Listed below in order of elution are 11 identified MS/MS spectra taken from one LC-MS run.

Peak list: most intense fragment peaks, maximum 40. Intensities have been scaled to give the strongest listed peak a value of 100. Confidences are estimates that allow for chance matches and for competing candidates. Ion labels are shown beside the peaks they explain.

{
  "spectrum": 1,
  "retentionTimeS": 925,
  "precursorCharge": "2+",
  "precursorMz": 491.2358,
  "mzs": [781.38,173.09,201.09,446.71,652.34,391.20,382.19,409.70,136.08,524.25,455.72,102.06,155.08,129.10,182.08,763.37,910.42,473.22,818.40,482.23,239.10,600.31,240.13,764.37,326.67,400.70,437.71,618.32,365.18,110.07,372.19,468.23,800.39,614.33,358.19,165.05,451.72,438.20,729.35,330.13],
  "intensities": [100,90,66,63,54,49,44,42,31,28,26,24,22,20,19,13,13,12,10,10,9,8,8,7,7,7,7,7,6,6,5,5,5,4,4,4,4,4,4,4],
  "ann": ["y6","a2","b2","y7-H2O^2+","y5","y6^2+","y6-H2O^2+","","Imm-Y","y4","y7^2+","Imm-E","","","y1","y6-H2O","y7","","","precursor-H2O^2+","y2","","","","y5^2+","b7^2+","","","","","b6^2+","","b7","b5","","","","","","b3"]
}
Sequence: AEEKREGY
Est. probability: 99%
Competing matches: none
Modifications: none
Elemental formula: C41H64N12O16
Theoretical neutral mass: 980.4563 Da
Bonds covered: 7 of 7
From protein: Ferritin light chain (FTL, P02792)
Measured neutral mass: 980.457 Da

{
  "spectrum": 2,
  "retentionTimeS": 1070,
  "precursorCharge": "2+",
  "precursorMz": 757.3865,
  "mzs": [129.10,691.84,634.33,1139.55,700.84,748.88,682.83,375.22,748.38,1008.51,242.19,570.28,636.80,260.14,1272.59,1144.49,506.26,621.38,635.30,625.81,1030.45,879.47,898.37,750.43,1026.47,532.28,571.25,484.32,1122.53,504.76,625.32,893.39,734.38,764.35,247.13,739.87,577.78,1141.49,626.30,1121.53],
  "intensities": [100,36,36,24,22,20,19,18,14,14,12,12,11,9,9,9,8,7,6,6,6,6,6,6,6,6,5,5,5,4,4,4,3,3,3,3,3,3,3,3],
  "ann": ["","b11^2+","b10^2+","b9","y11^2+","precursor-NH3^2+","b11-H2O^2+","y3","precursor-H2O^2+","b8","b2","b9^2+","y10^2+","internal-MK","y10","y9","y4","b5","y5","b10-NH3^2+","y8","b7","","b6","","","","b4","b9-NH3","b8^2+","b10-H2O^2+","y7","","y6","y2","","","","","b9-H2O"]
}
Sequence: LKKNHEEEMKDL
Est. probability: 99%
Competing matches: none
Modifications: none
Elemental formula: C64H108N18O22S
Theoretical neutral mass: 1512.7606 Da
Bonds covered: 11 of 11
From protein: Keratin, type I cytoskeletal 10 (KRT10, P13645)
Measured neutral mass: 1512.758 Da

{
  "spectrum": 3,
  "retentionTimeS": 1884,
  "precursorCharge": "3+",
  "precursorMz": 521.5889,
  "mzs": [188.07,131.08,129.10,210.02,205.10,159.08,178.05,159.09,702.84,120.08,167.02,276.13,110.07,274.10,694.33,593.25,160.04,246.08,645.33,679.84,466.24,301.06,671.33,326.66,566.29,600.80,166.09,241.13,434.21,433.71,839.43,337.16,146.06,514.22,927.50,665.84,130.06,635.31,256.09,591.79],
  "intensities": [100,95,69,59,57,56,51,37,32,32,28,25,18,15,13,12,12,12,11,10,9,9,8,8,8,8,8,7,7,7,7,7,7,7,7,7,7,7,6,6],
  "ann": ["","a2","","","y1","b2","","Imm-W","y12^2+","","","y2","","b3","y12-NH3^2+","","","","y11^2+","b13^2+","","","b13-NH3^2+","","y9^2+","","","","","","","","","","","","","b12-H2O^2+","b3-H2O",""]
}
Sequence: SADSASRKQEVQAW
Est. probability: 90%
Competing matches: none
Modifications: none
Elemental formula: C65H103N21O24
Theoretical neutral mass: 1561.7485 Da
Bonds covered: 5 of 13
From protein: Ubiquitin carboxyl-terminal hydrolase 5 (USP5, P45974)
Measured neutral mass: 1561.745 Da

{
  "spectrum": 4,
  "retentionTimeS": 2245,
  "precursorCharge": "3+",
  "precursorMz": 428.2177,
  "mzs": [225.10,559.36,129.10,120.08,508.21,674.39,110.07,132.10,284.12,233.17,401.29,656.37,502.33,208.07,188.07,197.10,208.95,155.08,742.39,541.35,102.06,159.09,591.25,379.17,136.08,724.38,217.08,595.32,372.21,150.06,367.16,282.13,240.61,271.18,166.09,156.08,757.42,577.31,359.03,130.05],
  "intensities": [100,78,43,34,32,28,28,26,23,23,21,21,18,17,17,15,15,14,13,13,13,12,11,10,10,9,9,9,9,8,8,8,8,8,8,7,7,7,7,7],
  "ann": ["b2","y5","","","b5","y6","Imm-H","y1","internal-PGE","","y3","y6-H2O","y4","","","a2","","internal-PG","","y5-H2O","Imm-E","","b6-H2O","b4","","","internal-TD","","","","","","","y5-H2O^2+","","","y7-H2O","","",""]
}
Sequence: SHPGETDGTRLL
Est. probability: 99%
Competing matches: none
Modifications: none
Elemental formula: C53H87N17O20
Theoretical neutral mass: 1281.6313 Da
Bonds covered: 8 of 11
From protein: Protein mono-ADP-ribosyltransferase PARP4 (PARP4, Q9UKK3)
Measured neutral mass: 1281.631 Da

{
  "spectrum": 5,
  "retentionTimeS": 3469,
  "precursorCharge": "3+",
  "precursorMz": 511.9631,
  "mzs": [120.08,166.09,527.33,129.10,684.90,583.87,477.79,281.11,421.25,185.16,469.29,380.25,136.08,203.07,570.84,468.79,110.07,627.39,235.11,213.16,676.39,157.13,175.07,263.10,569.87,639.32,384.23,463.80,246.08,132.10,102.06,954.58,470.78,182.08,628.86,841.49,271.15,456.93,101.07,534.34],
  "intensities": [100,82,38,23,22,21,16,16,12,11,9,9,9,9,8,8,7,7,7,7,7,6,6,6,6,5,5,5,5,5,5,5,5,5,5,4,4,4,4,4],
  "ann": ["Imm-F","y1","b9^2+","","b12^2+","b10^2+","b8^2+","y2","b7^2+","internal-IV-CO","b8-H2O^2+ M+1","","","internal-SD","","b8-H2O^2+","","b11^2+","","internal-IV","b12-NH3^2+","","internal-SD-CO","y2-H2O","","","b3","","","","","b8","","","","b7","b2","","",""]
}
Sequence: NRLKNSKIVISDF
Est. probability: 99%
Competing matches: none
Modifications: none
Elemental formula: C68H116N20O20
Theoretical neutral mass: 1532.8675 Da
Bonds covered: 8 of 12
From protein: CaM kinase-like vesicle-associated protein (CAMKV, Q8NCB2)
Measured neutral mass: 1532.867 Da

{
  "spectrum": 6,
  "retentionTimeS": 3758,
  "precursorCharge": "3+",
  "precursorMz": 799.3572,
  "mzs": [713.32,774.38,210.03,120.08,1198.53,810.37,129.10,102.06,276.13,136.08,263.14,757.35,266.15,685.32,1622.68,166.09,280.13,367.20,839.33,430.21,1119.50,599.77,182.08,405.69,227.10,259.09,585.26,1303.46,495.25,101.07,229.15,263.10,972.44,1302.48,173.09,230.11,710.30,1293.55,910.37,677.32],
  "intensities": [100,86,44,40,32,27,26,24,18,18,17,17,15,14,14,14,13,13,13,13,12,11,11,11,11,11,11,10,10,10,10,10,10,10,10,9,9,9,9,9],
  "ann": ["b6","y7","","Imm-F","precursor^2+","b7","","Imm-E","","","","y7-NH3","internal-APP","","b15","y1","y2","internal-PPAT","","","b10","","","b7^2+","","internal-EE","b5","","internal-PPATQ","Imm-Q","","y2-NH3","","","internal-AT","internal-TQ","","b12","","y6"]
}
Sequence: (ac)-AEGERQPPPDSSEEAPPATQNF
Est. probability: 90%
Competing matches: none
Modifications: acetylation on the N-terminus
Elemental formula: C101H150N28O40
Theoretical neutral mass: 2395.0564 Da
Bonds covered: 9 of 21
From protein: Serine/threonine-protein phosphatase 2A activator (PTPA, Q15257)
Measured neutral mass: 2395.050 Da

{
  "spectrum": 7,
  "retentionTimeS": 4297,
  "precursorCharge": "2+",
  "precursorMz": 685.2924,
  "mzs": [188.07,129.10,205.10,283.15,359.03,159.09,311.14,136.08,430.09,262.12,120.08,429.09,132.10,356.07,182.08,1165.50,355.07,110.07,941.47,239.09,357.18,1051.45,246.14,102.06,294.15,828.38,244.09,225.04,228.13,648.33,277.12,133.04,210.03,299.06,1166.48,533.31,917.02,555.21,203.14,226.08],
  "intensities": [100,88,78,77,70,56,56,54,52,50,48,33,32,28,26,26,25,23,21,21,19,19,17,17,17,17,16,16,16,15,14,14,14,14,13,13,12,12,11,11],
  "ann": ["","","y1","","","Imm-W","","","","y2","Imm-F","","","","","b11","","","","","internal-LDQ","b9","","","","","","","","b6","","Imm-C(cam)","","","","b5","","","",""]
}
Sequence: KFSGLDQC(cam)DGGW
Est. probability: 90%
Competing matches: none
Modifications: carbamidomethylation on C8
Elemental formula: C59H84N16O20S
Theoretical neutral mass: 1368.5769 Da
Bonds covered: 5 of 11
From protein: Hyaluronan and proteoglycan link protein 2 (HAPLN2, Q9GZV7)
Measured neutral mass: 1368.570 Da

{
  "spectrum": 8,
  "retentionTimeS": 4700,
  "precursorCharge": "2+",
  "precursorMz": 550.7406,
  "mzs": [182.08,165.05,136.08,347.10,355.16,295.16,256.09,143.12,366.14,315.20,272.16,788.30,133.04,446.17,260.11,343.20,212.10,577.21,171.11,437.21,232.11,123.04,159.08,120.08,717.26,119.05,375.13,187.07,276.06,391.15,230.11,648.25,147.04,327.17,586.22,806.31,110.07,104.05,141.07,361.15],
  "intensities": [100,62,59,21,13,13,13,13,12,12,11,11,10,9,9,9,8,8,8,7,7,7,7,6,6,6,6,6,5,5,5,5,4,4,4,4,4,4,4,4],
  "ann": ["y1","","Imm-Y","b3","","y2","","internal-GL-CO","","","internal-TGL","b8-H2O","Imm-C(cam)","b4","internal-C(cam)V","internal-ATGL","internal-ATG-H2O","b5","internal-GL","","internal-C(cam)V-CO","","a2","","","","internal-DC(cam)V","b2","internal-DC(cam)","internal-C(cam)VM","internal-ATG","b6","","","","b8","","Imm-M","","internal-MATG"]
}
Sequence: ADC(cam)VMATGLY
Est. probability: 99%
Competing matches: none
Modifications: carbamidomethylation on C3
Elemental formula: C46H73N11O16S2
Theoretical neutral mass: 1099.4678 Da
Bonds covered: 7 of 9
From protein: Claudin-11 (CLDN11, O75508)
Measured neutral mass: 1099.467 Da

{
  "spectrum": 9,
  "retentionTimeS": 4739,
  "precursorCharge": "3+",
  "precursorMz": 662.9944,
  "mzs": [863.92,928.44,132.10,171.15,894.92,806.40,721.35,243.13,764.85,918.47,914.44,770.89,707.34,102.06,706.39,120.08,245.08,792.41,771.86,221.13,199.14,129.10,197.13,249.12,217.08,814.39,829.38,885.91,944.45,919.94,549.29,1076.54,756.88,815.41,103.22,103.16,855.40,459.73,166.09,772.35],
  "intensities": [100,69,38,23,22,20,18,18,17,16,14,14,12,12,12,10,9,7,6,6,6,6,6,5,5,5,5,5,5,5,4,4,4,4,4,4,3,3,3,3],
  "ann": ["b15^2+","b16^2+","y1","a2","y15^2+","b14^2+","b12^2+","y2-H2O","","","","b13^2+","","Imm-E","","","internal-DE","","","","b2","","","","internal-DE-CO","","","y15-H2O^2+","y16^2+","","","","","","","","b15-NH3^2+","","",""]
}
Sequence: VVDSNDRERIQEVADEL
Est. probability: 90%
Competing matches: none
Modifications: none
Elemental formula: C81H135N25O33
Theoretical neutral mass: 1985.9654 Da
Bonds covered: 7 of 16
From protein: ADP-ribosylation factor 4 (ARF4, P18085)
Measured neutral mass: 1985.961 Da

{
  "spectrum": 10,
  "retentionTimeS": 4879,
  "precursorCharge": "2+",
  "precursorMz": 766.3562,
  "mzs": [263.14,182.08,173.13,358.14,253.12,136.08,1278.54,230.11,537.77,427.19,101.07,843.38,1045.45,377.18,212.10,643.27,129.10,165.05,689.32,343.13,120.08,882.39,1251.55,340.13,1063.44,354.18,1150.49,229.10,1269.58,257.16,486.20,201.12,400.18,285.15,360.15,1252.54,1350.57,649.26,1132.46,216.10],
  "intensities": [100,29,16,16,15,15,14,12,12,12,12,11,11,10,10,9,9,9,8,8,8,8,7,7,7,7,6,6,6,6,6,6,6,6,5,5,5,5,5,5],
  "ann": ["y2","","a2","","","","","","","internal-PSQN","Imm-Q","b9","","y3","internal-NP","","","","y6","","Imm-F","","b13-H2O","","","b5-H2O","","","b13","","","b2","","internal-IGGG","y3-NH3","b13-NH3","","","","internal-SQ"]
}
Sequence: SIGGGIDQDPSQNPF
Est. probability: 90%
Competing matches: none
Modifications: none
Elemental formula: C65H98N18O25
Theoretical neutral mass: 1530.6951 Da
Bonds covered: 4 of 14
From protein: Tax1-binding protein 3 (TAX1BP3, O14907)
Measured neutral mass: 1530.698 Da

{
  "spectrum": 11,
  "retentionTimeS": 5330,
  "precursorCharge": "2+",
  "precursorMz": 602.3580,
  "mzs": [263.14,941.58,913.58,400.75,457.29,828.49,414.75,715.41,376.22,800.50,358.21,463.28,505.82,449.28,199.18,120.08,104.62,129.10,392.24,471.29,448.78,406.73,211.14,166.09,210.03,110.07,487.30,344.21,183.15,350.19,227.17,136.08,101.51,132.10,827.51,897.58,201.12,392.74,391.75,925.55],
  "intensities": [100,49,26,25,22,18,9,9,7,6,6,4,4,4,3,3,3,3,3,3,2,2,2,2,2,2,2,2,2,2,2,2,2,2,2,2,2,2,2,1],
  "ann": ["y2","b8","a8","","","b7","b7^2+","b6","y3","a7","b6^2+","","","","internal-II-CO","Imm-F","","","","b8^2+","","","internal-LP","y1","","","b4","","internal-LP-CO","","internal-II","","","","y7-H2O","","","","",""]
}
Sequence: RTTKDIILPF
Est. probability: 99%
Competing matches: none
Modifications: none
Elemental formula: C56H94N14O15
Theoretical neutral mass: 1202.7023 Da
Bonds covered: 5 of 9
From protein: AP-2 complex subunit mu (AP2M1, Q96CW1)
Measured neutral mass: 1202.701 Da

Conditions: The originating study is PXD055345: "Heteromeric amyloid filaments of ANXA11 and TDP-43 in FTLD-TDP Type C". Sample origin: Homo sapiens. Experimental condition: material: prefrontal cortex, sarkosyl-insoluble filament extract; clinical group: FTLD-TDP type C; extract: sarkosyl-insoluble, chymotrypsin digest; fraction: 1. The proteins had been digested by chymotrypsin. The spectra come from Q Exactive Plus, and fragmentation was by HCD.